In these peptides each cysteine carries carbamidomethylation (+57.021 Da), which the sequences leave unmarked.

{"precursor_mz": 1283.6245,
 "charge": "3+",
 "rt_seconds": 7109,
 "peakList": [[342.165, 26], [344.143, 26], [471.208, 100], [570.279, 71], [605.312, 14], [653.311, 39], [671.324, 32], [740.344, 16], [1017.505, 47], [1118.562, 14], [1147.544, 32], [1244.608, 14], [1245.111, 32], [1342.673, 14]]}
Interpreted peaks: [(605.312, "y5"), (1017.505, "y9"), (1118.562, "y10 +T"), (1147.544, "y21²⁺"), (1244.608, "y23²⁺ +PP"), (342.165, "b3 +[+42.0106]-ALD"), (471.208, "b4 +E"), (570.279, "b5 +V"), (671.324, "b6 +T"), (653.311, "b6-H2O"), (740.344, "b7-H2O"), (344.143, "int(DEV)"), (1245.111, "y23²⁺ M+1")]
What it could be:
* [+42.0106]-ALDEVTSSQPPPPPPPPPPTQEAQETTPSLDEELSK (confidence 40%)

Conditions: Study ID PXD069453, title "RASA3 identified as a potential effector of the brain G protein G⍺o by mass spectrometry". Origin (species): Mus musculus. Sample conditions: material: whole brain lysate immunoprecipitate; treatment: control IgG IP; extract: gel plug in-gel tryptic digest. For digestion, trypsin was used. Measurements were performed with Q Exactive Plus as the instrument.